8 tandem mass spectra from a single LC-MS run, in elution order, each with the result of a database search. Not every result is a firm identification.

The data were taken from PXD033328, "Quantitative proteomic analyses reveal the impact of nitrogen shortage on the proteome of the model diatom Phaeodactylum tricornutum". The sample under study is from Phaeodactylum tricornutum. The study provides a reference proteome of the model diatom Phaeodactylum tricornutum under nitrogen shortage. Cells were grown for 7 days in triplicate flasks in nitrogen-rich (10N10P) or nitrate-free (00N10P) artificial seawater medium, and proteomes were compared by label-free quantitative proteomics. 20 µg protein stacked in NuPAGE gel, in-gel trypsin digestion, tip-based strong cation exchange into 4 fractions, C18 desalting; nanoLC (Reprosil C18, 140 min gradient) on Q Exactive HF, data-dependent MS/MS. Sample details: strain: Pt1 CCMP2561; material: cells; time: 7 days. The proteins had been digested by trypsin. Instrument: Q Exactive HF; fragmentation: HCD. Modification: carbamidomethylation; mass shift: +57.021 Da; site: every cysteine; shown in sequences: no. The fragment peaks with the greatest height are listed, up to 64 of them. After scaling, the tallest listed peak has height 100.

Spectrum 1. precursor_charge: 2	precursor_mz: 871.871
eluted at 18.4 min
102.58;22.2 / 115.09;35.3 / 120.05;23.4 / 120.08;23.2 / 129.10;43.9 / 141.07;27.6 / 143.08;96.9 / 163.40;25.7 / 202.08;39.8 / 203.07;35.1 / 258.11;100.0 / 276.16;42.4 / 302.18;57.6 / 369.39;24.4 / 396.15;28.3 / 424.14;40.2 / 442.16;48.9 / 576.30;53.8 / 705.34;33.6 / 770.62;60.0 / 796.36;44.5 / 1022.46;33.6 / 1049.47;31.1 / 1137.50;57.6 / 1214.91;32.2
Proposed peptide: DTEARM[Oxidation]GNM[Oxidation]EDSIGGK - 60%
Explained peaks: 129.10 is y1-H2O; 576.30 is y6; 705.34 is y7

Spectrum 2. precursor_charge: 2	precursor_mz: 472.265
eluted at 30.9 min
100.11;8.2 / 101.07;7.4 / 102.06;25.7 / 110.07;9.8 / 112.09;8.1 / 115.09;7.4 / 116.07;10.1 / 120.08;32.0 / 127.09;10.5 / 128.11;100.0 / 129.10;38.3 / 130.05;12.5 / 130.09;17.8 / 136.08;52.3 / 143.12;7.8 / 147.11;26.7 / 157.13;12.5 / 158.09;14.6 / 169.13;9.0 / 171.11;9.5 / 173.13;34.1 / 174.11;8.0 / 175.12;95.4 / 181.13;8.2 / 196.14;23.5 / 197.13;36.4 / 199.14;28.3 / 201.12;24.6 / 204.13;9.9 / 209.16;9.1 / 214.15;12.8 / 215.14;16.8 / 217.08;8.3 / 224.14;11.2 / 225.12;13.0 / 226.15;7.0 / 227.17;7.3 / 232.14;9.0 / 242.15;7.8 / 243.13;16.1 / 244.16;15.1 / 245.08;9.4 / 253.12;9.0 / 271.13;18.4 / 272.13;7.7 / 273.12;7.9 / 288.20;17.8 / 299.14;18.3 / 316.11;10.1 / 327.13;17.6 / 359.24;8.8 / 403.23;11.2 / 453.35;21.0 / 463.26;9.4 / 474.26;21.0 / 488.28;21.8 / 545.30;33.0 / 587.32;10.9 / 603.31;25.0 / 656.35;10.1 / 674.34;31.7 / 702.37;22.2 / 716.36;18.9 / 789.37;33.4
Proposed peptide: QLVDEALR - 95%
Explained peaks: 101.07 is a1; 102.06 is imm(E); 112.09 is imm(R-NH3); 158.09 is y1-NH3; 175.12 is y1; 214.15 is a2; 224.14 is b2-H2O; 225.12 is b2-NH3; 242.15 is b2; 288.20 is y2; 316.11 is int DEA; 359.24 is y3; 463.26 is precursor-H2O++; 488.28 is y4; 603.31 is y5; 702.37 is y6

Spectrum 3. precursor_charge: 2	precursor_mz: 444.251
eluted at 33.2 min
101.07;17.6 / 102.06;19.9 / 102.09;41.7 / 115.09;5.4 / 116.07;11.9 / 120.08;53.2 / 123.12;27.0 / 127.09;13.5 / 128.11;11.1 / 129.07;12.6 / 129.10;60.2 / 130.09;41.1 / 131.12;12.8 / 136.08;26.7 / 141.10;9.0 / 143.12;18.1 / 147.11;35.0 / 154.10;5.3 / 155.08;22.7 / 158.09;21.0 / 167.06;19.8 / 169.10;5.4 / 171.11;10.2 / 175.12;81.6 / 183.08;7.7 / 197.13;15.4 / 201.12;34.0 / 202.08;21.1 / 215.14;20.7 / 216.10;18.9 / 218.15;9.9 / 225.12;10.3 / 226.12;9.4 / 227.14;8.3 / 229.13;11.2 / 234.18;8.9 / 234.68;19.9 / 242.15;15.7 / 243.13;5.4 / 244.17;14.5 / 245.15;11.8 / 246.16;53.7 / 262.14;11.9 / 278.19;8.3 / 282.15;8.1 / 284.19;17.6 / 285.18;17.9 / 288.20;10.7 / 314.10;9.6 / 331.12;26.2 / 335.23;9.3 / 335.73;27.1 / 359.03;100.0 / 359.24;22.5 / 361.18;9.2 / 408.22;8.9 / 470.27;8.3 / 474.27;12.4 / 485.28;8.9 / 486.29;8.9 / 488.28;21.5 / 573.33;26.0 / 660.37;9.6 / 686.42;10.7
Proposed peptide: SNLGELVR - 40%
Explained peaks: 102.06 is imm(E); 158.09 is y1-NH3; 175.12 is y1; 202.08 is b2; 573.33 is y5; 686.42 is y6

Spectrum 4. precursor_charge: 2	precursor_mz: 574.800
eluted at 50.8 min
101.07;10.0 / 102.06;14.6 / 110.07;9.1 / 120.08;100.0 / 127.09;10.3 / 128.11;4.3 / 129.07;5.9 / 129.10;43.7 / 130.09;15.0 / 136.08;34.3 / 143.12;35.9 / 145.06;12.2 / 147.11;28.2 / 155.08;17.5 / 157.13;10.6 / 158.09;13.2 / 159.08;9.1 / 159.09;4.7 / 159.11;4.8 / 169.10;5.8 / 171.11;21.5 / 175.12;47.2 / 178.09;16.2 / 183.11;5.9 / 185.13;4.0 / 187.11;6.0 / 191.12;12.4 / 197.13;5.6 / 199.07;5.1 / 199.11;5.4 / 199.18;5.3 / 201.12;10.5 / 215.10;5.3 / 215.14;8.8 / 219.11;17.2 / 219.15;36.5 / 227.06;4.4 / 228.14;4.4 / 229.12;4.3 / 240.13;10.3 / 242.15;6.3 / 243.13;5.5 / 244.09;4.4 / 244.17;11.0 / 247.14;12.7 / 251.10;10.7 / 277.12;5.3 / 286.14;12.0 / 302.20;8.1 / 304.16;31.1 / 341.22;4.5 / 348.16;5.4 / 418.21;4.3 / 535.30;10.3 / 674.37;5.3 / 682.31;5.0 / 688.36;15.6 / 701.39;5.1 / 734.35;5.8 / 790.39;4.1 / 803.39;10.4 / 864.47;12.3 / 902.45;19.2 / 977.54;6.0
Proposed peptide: FVVDAVVDER - 75%
Explained peaks: 102.06 is imm(E); 120.08 is imm(F); 158.09 is y1-NH3; 175.12 is y1; 219.15 is a2; 247.14 is b2; 286.14 is int VDA; 304.16 is y2; 688.36 is y6; 803.39 is y7; 902.45 is y8

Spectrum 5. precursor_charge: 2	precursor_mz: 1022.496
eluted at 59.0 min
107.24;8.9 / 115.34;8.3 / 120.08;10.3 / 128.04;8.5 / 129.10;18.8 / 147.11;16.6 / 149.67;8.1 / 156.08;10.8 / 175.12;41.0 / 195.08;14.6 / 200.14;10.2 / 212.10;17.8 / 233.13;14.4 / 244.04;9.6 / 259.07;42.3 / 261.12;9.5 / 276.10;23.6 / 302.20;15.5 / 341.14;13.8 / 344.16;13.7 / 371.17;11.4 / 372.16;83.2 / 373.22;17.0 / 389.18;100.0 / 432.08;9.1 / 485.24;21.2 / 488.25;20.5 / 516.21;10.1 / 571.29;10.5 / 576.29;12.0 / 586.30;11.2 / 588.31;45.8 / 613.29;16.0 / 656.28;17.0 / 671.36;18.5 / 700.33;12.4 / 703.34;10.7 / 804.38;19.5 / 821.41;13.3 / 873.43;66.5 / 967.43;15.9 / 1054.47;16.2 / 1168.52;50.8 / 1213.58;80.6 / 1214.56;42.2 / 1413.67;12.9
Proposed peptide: QM[Oxidation]LLESLPNEPGSEVADAK - 90%
Explained peaks: 129.10 is y1-H2O; 147.11 is y1; 200.14 is y2-H2O; 212.10 is b2-CH4SO; 259.07 is b2-NH3; 276.10 is b2; 341.14 is int PNE; 371.17 is b3-H2O; 372.16 is b3-NH3; 389.18 is b3; 485.24 is b4-NH3; 613.29 is b5-H2O; 700.33 is b6-H2O; 873.43 is y9; 1213.58 is y12; 1413.67 is y14

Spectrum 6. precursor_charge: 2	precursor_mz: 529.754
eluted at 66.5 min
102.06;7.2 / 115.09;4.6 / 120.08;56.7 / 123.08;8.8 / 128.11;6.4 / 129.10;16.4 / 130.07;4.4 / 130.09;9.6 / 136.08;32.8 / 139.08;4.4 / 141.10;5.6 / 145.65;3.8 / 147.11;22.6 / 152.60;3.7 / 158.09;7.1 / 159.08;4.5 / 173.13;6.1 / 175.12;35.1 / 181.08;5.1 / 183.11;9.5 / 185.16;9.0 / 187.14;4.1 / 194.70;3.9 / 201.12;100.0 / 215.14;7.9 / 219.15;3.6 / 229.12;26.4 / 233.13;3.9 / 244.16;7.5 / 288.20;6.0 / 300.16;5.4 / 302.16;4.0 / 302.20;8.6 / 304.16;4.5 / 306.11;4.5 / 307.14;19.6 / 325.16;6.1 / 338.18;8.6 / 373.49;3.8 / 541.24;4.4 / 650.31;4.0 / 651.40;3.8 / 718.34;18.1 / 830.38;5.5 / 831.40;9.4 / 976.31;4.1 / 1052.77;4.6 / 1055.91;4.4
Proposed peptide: DLAAFSFCK - 80%
Explained peaks: 120.08 is imm(F); 129.10 is y1-H2O; 130.09 is y1-NH3; 147.11 is y1; 201.12 is a2; 229.12 is b2; 300.16 is b3; 307.14 is y2; 541.24 is y4; 830.38 is y7

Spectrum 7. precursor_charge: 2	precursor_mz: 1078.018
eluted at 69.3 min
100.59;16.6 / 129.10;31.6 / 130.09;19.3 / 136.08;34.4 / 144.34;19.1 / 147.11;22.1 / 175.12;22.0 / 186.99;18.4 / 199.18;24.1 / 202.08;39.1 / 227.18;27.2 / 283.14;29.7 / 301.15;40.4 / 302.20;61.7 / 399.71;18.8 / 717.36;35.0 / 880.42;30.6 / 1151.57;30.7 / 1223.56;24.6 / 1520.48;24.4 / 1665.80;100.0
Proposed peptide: no reliable match

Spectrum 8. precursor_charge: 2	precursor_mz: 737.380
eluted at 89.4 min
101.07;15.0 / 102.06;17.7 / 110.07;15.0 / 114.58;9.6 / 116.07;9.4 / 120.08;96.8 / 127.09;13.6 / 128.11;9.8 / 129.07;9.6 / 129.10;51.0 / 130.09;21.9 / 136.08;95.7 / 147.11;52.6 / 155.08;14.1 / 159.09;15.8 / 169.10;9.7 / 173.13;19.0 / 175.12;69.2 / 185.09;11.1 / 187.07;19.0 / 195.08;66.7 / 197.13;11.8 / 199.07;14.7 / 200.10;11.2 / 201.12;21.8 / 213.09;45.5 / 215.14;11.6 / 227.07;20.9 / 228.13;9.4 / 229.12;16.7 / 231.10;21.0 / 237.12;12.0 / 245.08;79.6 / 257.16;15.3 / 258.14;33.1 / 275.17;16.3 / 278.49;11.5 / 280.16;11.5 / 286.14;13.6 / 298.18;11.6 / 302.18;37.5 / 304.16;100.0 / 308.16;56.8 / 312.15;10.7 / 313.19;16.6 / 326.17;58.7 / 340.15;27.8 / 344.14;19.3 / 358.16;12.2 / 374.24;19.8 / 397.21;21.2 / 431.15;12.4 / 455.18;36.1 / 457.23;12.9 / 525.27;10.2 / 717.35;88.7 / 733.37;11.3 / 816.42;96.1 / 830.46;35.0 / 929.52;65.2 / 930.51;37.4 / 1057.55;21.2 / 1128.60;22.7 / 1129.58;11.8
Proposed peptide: unidentified